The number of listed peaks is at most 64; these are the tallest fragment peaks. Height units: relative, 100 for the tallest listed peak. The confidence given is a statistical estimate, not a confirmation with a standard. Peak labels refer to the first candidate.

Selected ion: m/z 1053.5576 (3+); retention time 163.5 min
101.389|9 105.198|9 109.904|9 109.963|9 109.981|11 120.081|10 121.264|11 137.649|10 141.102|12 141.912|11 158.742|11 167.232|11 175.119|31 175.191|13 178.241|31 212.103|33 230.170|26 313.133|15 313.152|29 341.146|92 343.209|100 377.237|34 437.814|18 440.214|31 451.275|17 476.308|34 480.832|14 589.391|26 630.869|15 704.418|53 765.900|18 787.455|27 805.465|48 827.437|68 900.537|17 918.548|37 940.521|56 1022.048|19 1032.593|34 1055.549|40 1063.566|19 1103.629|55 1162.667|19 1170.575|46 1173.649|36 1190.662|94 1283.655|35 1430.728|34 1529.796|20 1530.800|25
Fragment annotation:
m/z 175.119: y1 +R
m/z 343.209: y3 +PA
m/z 827.437: y8
m/z 940.521: y9 +I
m/z 1055.549: y10 +D
m/z 1170.575: y11 +D
m/z 1283.655: y12 +L
m/z 1430.728: y13 +F
m/z 1529.796: y14 +V
m/z 377.237: b1 +[TMT6plex]-F
m/z 476.308: b2 +V
m/z 589.391: b3 +L
m/z 704.418: b4 +D
m/z 805.465: b5 +T
m/z 918.548: b6 +L
m/z 1032.593: b7 +N
m/z 1103.629: b8 +A
m/z 1190.662: b9 +S
m/z 1530.800: b12 +PNE
m/z 787.455: b5-H2O
m/z 900.537: b6-H2O
m/z 1162.667: a9
m/z 212.103: int(PN)
m/z 341.146: int(PNE)
m/z 440.214: int(PNEV)
m/z 120.081: imm F
m/z 230.170: whole tag
Top hit: [TMT6plex]-FVLDTLNASPNEVVFLDDIGANLEPAR (0.99)
Elemental formula: C139[13C]4H225N34[15N]O45
Calculated mass: 3157.6498 Da
Precursor mass error: +0.4 ppm
Share of listed intensity explained: 76%
Bond coverage: 19 of 26
Precursor neutral mass: 3157.651 Da

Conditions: This one is from Felis catus. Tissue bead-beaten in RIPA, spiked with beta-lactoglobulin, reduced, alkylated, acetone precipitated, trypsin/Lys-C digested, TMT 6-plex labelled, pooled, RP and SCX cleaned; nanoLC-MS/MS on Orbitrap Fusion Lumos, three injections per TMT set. Recorded for this sample: material: kidney medulla. Peptides were produced with trypsin as the protease. Instrument used: Orbitrap Fusion Lumos.